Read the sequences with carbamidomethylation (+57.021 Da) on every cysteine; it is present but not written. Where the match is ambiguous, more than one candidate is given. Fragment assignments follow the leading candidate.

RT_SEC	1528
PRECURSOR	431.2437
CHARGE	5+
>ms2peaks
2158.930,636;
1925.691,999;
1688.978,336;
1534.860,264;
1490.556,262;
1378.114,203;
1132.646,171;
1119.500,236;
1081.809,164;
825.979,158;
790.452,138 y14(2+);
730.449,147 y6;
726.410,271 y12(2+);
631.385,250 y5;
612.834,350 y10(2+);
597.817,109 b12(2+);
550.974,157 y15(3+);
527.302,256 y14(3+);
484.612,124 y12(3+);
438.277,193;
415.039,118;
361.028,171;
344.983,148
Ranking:
* M[Oxidation]VIAAAGAVKHEEVVEQVKK 0.90
Formula: C94H162N26O29S; Theoretical neutral mass: 2151.1722 Da; Mass error: +4.6 ppm; Share of listed intensity explained: 31%; Bond coverage: 7 of 19; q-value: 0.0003; Observed mass: 2151.182 Da; Residues the ladder does not order: M1-A5, G7-A8, V9-K10, H11-E12, E13-V14, E16-K20

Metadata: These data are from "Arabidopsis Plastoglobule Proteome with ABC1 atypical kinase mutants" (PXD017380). Sample organism: Arabidopsis thaliana. Experimental condition: strain: Col-0; time: 2.5 weeks growth; medium: soil, 16 hour photoperiod. The digest was prepared with trypsin. Instrument for these spectra: Q Exactive.